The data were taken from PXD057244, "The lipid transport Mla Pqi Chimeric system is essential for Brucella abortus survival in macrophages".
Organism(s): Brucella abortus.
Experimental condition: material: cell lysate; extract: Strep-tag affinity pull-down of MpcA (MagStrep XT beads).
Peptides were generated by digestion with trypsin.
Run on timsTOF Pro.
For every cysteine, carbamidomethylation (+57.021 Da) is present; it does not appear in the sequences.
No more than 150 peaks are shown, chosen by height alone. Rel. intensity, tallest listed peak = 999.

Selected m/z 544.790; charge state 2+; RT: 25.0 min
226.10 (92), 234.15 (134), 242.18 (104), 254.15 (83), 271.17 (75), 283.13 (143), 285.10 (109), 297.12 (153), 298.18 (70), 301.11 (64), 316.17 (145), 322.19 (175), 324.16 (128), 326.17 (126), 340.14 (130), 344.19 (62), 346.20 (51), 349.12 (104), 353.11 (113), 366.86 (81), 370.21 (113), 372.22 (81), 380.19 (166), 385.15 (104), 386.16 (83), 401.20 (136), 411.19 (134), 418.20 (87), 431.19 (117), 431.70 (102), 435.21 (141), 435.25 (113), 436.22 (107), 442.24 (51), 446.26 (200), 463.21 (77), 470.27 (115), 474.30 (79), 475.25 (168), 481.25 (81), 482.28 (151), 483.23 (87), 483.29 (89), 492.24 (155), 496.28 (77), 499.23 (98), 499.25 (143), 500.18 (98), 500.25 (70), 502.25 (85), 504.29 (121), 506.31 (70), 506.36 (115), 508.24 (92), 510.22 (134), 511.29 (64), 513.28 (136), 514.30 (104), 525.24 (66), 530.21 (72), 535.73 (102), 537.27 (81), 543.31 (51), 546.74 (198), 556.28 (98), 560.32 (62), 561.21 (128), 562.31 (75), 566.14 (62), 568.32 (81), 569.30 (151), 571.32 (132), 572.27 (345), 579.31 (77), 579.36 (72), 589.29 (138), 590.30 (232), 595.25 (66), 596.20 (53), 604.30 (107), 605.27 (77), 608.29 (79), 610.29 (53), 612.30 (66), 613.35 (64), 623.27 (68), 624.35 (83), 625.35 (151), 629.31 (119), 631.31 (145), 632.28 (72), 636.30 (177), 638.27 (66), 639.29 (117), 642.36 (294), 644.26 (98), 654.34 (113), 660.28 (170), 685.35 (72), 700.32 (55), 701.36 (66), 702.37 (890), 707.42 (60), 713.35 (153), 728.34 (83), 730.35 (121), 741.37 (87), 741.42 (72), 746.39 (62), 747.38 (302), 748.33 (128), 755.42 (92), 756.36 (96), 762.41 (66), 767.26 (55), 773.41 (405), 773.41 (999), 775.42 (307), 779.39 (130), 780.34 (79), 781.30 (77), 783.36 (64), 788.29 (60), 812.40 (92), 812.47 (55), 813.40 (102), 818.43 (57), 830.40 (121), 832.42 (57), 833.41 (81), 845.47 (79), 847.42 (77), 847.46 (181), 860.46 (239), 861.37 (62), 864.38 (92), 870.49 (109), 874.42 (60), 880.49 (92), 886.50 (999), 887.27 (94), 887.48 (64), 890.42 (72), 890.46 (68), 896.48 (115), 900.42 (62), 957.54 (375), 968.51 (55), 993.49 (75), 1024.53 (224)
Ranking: {"MAIALNEAQK": "confident"}
Modified residues: none; Formula: C46H81N13O15S; Calculated mass: 1087.5696 Da; Backbone bonds with an ion: 6 of 9; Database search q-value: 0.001; Organism: Brucella abortus; Observed mass: 1087.565 Da
Peaks accounted for: 316.17 b3, 435.25 y8-NH3 2+, 470.27 y9-H2O 2+, 475.25 y4, 482.28 b5-H2O, 483.29 b5-H2O isotope, 572.27 y5-NH3, 589.29 y5, 685.35 y6-NH3, 702.37 y6, 755.42 y7-H2O, 773.41 y7, 886.50 y8, 957.54 y9